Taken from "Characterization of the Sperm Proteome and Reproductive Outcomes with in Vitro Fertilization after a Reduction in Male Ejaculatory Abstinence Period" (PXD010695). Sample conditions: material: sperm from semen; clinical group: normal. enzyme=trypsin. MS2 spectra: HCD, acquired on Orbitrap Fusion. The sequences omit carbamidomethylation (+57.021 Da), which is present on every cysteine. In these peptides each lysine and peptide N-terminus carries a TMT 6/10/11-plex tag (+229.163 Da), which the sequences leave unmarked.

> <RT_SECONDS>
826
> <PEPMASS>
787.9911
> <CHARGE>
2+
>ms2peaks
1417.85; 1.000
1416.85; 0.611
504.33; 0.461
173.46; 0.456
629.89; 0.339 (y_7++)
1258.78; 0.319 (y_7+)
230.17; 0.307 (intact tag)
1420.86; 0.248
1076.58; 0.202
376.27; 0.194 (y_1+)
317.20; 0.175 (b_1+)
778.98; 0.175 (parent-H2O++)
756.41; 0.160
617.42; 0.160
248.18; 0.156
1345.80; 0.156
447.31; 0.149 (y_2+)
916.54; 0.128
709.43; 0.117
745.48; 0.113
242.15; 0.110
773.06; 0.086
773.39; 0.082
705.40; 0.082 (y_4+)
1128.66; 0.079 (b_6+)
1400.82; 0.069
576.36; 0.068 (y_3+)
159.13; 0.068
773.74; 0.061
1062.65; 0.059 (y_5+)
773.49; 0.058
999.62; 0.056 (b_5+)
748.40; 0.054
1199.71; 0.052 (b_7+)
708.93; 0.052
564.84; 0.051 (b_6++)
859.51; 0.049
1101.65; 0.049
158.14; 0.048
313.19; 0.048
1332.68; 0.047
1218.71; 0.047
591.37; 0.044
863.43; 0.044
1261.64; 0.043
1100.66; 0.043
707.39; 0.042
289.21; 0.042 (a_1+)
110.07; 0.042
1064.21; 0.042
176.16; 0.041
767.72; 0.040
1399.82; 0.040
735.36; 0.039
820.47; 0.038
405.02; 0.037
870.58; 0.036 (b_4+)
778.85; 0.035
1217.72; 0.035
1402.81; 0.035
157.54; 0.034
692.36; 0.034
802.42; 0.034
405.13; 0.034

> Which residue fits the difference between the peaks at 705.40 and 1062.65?
For a gap of 357.25, the match is lysine (K) with a TMT 6/10/11-plex tag, with residue mass 357.26.

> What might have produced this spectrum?
SPVKEEAK - 99%

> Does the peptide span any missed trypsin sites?
No cut occurred after K4, so the count is 1.

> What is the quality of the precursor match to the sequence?
Against the calculated m/z of 787.9897, the error is +1.8 ppm.

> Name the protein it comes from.
Neurofilament heavy polypeptide (NEFH, P12036), residues 518 to 525.